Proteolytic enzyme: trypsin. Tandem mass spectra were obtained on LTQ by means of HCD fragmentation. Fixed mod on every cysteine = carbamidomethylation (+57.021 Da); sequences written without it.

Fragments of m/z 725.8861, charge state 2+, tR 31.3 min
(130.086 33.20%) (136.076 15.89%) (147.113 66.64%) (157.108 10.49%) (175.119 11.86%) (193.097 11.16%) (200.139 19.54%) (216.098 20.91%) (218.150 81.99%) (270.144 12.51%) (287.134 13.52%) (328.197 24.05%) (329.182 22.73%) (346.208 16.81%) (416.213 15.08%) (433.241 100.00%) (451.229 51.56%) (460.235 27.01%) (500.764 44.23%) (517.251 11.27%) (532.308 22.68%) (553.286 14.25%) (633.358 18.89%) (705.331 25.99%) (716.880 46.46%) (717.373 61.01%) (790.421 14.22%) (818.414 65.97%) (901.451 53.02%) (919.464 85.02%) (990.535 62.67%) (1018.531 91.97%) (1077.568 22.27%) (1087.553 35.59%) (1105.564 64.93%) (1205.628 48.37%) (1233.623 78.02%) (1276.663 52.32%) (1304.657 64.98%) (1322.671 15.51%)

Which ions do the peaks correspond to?
433.241 (y4) | 1018.531 (b9) | 919.464 (b8) | 218.150 (y2) | 1233.623 (b11) | 147.113 (y1) | 818.414 (b7) | 1304.657 (b12) | 1105.564 (b10) | 990.535 (a9) | 717.373 (prec-NH3^2) | 901.451 (b8-H2O) | 1276.663 (y12-H2O) | 451.229 (b8-H2O^2) | 1205.628 (a11) | 716.880 (prec-H2O^2) | 500.764 (b9-H2O^2) | 1087.553 (b10-H2O) | 130.086 (y1-NH3) | 460.235 (b8^2) | 705.331 (b6) | 328.197 (y3-H2O) | 329.182 (y3-NH3) | 532.308 (y5) | 1077.568 (a10) | 216.098 (internal-SQ) | 200.139 (y2-H2O) | 633.358 (y6) | 346.208 (y3) | 416.213 (y4-NH3) | 553.286 (b10^2) | 790.421 (a7) | 287.134 (internal-SQA) | 517.251 (b4)

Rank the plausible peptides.
RSSWSTLTVSQAK - 99%

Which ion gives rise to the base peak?
The m/z 433.241 peak is y4, meaning the last 4 residues (SQAK), charge 1+.

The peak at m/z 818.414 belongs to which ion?
The ion b7 gives the peak at m/z 818.414; it corresponds to the first 7 residues (RSSWSTL), charge 1+.